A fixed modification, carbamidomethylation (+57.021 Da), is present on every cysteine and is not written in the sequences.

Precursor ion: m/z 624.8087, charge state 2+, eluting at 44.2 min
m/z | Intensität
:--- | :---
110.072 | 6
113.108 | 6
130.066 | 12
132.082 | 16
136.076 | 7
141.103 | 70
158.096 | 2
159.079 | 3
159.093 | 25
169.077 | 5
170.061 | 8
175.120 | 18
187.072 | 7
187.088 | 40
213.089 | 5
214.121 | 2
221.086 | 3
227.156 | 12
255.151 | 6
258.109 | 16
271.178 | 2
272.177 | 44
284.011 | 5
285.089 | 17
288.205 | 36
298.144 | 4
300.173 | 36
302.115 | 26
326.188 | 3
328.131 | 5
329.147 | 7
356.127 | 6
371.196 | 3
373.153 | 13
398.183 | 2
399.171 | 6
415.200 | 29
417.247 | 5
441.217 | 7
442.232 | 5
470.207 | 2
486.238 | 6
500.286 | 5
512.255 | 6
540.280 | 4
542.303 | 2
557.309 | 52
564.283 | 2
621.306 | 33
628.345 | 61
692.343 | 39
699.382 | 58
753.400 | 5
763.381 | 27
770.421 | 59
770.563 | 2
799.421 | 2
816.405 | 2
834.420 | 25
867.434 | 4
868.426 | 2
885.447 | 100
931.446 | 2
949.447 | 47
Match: LWDAAAGM(+15.99)ELR [firm]
Modifications: oxidation on M8
Calculated mass: 1247.5969 Da
Cleavages seen: 9 of 10
Measured neutral mass: 1247.603 Da
Ion assignments: 158.096 y1-NH3, 159.093 Imm-W, 175.120 y1, 214.121 internal-AAA, 258.109 internal-DAA, 271.178 y2-NH3, 272.177 a2, 288.205 y2, 300.173 b2, 329.147 internal-DAAA, 373.153 internal-WDA, 415.200 b3, 417.247 y3, 486.238 b4, 500.286 y4-CH4SO, 557.309 y5-CH4SO, 564.283 y4, 621.306 y5, 628.345 y6-CH4SO, 692.343 y6, 699.382 y7-CH4SO, 763.381 y7, 770.421 y8-CH4SO, 816.405 y8-H2O, 834.420 y8, 885.447 y9-CH4SO, 949.447 y9

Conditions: Species: Homo sapiens. The fragments were produced by HCD.